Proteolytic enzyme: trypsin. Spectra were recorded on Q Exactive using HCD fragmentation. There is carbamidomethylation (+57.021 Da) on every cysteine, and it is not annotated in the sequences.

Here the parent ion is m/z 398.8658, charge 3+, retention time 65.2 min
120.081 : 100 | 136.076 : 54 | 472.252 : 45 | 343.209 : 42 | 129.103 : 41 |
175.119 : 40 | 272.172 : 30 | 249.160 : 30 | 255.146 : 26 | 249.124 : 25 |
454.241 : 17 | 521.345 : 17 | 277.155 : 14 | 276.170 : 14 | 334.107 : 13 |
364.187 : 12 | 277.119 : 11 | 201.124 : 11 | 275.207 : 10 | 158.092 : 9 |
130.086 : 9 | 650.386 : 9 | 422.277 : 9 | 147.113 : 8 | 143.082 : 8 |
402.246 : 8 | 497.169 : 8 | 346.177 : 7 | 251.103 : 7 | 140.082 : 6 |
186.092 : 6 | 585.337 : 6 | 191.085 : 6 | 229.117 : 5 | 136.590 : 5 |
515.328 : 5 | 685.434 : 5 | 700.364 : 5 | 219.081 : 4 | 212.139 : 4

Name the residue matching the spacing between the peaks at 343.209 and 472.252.
The separation is 129.043, consistent with glutamate (E) at residue mass 129.043.

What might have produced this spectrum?
IYSMDIEAPR (confidence 99%)

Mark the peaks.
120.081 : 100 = none | 136.076 : 54 = imm Y | 472.252 : 45 = y_4 | 343.209 : 42 = y_3 | 129.103 : 41 = none |
175.119 : 40 = y_1 | 272.172 : 30 = y_2 | 249.160 : 30 = a_2 | 255.146 : 26 = y_2-NH3 | 249.124 : 25 = none |
454.241 : 17 = y_4-H2O | 521.345 : 17 = none | 277.155 : 14 = b_2 | 276.170 : 14 = none | 334.107 : 13 = int SMD |
364.187 : 12 = b_3 | 277.119 : 11 = none | 201.124 : 11 = int DI-CO | 275.207 : 10 = none | 158.092 : 9 = y_1-NH3 |
130.086 : 9 = none | 650.386 : 9 = none | 422.277 : 9 = none | 147.113 : 8 = none | 143.082 : 8 = none |
402.246 : 8 = none | 497.169 : 8 = int YSMD | 346.177 : 7 = b_3-H2O | 251.103 : 7 = int YS | 140.082 : 6 = none |
186.092 : 6 = none | 585.337 : 6 = y_5 | 191.085 : 6 = int SM-CO | 229.117 : 5 = int DI | 136.590 : 5 = y_2 2+ |
515.328 : 5 = none | 685.434 : 5 = none | 700.364 : 5 = y_6 | 219.081 : 4 = int SM | 212.139 : 4 = none

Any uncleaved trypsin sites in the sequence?
Missed cleavages: none.

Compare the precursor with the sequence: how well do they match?
The theoretical value, m/z 398.8656, yields a relative error of +0.4 ppm.

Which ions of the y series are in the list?
y1, y2, y3, y4, y5 and y6.